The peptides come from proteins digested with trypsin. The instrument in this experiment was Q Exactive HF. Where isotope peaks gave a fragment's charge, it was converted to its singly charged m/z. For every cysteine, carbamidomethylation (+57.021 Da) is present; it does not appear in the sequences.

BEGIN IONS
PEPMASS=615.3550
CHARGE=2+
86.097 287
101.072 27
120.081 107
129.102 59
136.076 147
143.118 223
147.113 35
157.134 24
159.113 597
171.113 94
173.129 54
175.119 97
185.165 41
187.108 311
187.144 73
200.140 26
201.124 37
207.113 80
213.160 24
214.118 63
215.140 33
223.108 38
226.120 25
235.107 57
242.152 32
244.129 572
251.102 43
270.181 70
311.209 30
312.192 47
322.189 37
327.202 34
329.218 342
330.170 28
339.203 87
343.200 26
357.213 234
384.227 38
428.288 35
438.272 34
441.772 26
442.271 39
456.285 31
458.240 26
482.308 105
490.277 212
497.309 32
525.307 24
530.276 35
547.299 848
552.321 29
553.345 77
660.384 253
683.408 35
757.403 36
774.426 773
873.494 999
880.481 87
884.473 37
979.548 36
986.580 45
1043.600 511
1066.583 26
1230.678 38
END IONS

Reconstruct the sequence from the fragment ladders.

In neutral form, the 2+ precursor at m/z 615.3550 has a mass of 1228.695 Da.

From the C-terminus, the y series, with water plus one proton (19.018) as its origin:
y1 175.119: +156.101 = R
y2 322.189: +147.070 = F
y4 490.277: +168.088 = a gap, perhaps A + P
y5 547.299: +57.022 = G
y6 660.384: +113.085 = L/I
y7 774.426: +114.042 = N
y8 873.494: +99.068 = V
y9 986.580: +113.086 = L/I
y10 1043.600: +57.020 = G
Subtracting the last y ion from MH+: 186.10 = a gap, perhaps S + V

b ladder (N-terminus first), start = proton (1.007):
b2 187.108: +186.101 = a gap, perhaps S + V
b3 244.129: +57.021 = G
b4 357.213: +113.084 = L/I
b5 456.285: +99.072 = V
b7 683.408: +227.123 = a gap, perhaps A + R, or L/I + N, or Q + V

From these steps alone: [186.101]GLVNLG[168.088]FR. L = Leu or Ile.

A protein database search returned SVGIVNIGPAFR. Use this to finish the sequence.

- SV: calculated 186.100, observed 186.101
- PA: calculated 168.090, observed 168.088
Whole peptide: calculated 1228.693 Da, measured 1228.695.

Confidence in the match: 99%
Fragment ions:
873.494	y8
547.299	y5
774.426	y7
159.113	a2
244.129	b3
1043.600	y10
329.218	a4
187.108	b2
86.097	L/I immonium
660.384	y6
357.213	b4
143.118	internal GI-CO
490.277	y4
120.081	F immonium
175.119	y1
171.113	internal GI
339.203	b4-H2O
270.181	internal VGI
214.118	internal VN
986.580	y9
185.165	internal IV-CO
384.227	internal GIVN
322.189	y2
757.403	y7-NH3
683.408	b7
530.276	y5-NH3
428.288	a5
438.272	b5-H2O
327.202	internal IVN
456.285	b5
226.120	b3-H2O
213.160	internal IV